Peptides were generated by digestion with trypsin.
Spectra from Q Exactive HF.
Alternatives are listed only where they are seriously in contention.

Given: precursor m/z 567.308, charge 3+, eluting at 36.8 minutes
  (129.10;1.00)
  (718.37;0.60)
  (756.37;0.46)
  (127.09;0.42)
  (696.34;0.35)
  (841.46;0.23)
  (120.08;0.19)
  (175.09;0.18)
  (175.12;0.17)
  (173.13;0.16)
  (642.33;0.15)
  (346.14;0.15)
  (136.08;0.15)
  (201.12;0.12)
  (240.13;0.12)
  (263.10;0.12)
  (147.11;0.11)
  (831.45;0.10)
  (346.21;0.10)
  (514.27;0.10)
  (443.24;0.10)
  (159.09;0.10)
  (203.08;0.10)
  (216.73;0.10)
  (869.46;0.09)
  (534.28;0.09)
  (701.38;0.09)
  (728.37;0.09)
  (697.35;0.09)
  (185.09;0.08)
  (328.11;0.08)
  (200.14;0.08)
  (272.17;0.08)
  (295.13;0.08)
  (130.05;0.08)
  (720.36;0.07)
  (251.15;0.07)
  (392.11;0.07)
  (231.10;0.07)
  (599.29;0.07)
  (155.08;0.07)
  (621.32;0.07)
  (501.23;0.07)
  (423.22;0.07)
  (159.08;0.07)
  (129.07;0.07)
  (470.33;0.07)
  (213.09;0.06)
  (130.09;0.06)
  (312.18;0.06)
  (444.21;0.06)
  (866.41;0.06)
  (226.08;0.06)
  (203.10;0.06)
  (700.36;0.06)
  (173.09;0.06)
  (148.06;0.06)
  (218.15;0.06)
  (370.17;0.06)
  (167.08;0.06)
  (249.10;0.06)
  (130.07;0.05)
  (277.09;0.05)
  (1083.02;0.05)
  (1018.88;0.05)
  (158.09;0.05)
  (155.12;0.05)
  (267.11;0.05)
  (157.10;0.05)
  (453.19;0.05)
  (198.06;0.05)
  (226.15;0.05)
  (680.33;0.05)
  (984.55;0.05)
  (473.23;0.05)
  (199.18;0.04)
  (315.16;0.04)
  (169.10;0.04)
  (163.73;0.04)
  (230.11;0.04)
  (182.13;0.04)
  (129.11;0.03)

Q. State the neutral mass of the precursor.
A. Neutral mass: 1698.902 Da; formula: (m/z − 1.00728) × 3.

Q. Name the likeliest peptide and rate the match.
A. GGRTAAQNIIPSSTGAAK 0.99

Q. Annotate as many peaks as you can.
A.
ion	m/z
y1-H2O	129.10
R immonium	129.11
y1-NH3	130.09
y1	147.11
y2-H2O	200.14
y2-NH3	201.12
y2	218.15
TGA internal	230.11
y4	346.21
b8-NH3^2+	370.17
b5	443.24
PSSTGA internal	501.23
b6	514.27
y6	534.28
y7	621.32
b7	642.33
b15-H2O^2+	697.35
y8-H2O	700.36
y8	718.37
a8	728.37
b8	756.37
y9	831.45
a9	841.46
b9	869.46

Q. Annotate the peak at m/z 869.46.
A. The ion b9 accounts for m/z 869.46: the first 9 residues (GGRTAAQNI), charge 1+.

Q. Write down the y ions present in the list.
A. y1, y2, y4, y6, y7, y8 and y9.

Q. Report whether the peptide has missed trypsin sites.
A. 1: after R3.